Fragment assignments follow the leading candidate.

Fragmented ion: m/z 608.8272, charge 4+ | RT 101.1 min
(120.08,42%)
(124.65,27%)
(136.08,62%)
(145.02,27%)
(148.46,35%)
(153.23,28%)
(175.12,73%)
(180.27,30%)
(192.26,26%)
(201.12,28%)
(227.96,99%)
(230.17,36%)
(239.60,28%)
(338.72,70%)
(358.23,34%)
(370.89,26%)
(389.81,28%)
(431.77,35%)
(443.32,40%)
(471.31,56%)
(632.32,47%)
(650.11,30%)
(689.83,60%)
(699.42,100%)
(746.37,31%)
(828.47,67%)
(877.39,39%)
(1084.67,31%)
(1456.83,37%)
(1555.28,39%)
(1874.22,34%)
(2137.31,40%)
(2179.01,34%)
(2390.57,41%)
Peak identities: 175.12 y1 +R, 338.72 y4 2+ +K[TMT6plex]SG, 632.32 y9 2+, 689.83 y10 2+ +D, 746.37 y11 2+ +I, 358.23 b1 +[TMT6plex]-Q, 471.31 b2 +I, 699.42 b4 +LD, 828.47 b5 +E, 443.32 a2, 230.17 intact tag
Shortlist:
1. [TMT6plex]-QILDELIDEVDEDK[TMT6plex]SGR (confidence 0.99)
PTMs: a TMT 6/10/11-plex tag on the N-terminus and a TMT 6/10/11-plex tag on K14
Calculated mass: 2431.2848 Da
Mass error: -2.1 ppm
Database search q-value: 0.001
From protein: Troponin C, isoform 2 (TpnC47D, P47948)
Observed mass: 2431.280 Da
Order not shown by the fragments: L3-D4, E9-D13, K14-G16

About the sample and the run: This one is from Drosophila melanogaster. The sample: material: embryos; time: 18-24 h after egg laying; extract: anti-HA immunoprecipitation; mixed conditions: BRWD3-HA IP and Oregon-R control IP, 3 replicates each. The protease here was trypsin. For these measurements the instrument was Orbitrap Fusion and fragmentation was done by HCD.